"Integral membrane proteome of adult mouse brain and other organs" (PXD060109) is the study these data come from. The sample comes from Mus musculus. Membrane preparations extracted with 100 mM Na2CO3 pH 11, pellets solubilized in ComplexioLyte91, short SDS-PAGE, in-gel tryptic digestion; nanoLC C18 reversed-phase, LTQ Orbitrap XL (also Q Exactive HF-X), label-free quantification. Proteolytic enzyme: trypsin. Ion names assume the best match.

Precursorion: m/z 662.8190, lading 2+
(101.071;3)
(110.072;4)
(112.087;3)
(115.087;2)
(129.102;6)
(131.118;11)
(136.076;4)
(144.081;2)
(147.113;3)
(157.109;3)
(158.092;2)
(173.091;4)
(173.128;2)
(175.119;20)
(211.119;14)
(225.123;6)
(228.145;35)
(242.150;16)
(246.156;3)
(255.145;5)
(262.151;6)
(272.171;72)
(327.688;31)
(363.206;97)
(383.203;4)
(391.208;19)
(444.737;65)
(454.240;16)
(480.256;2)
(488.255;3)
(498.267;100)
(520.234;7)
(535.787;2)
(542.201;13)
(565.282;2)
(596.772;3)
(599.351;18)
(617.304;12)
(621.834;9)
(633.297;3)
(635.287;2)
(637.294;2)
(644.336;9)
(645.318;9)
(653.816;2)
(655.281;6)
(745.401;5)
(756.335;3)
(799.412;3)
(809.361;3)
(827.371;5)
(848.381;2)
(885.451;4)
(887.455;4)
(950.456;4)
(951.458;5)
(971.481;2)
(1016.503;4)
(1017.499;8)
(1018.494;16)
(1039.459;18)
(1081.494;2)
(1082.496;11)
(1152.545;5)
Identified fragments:
112.087,imm R-NH3
136.076,imm Y
157.109,y1-H2O+
158.092,y1-NH3+
173.091,b2+
175.119,y1+
228.145,internal AR
255.145,y2-NH3+
272.171,y2+
327.688,y5++
363.206,y6++
383.203,y3-H2O+
391.208,internal YAR
444.737,y7++
454.240,internal ARPE
480.256,y4-H2O+
498.267,y4+
520.234,y8++
542.201,internal C(+47.98)YAR
653.816,p-H2O++
809.361,b7-H2O+
827.371,b7+
1039.459,y8+
1152.545,y9+
ID: ATLC(+47.98)YARPEPR (0.90)
Modified residues: trioxidation on C4
Molecular formula: C55H89N17O19S
Explained intensity: 70%
Backbone bonds with an ion: 8 of 10
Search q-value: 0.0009
Source protein: Sodium-dependent phosphate transport protein 2A (Slc34a1, Q60825)
Location: 594-604
Measured neutral mass: 1323.623 Da